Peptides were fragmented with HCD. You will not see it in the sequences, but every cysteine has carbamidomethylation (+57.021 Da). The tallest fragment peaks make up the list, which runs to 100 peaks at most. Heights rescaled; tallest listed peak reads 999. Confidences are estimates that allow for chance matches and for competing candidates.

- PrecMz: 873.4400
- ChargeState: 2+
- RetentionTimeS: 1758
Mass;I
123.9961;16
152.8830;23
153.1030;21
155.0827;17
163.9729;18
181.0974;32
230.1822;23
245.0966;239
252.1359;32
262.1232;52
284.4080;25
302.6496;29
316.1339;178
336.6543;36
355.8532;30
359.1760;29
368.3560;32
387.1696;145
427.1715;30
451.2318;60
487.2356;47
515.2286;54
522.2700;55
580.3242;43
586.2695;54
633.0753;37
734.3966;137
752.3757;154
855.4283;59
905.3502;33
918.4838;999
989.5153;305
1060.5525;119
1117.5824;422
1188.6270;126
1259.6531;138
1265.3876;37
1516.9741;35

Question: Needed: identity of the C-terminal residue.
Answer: Arginine, symbol R.

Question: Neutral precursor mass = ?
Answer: 1744.865 Da [(m/z − 1.00728) × 2].

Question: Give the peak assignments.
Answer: 580.3242 is y_6 | 734.3966 is y_8 +PG | 918.4838 is y_10 +PS | 989.5153 is y_11 +A | 1060.5525 is y_12 +A | 1117.5824 is y_13 +G | 1188.6270 is y_14 +A | 1259.6531 is y_15 +A | 752.3757 is y_17++ +PM(ox) | 451.2318 is y_10-NH3++ | 522.2700 is y_12-NH3++ | 155.0827 is internal-PG | 245.0966 is internal-PM(ox) | 252.1359 is internal-PGP | 316.1339 is internal-PM(ox)A | 387.1696 is internal-PM(ox)AA | 515.2286 is internal-PM(ox)AAGA

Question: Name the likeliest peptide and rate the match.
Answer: LEPM(ox)AAGAAPSPGPGPGPR (99%)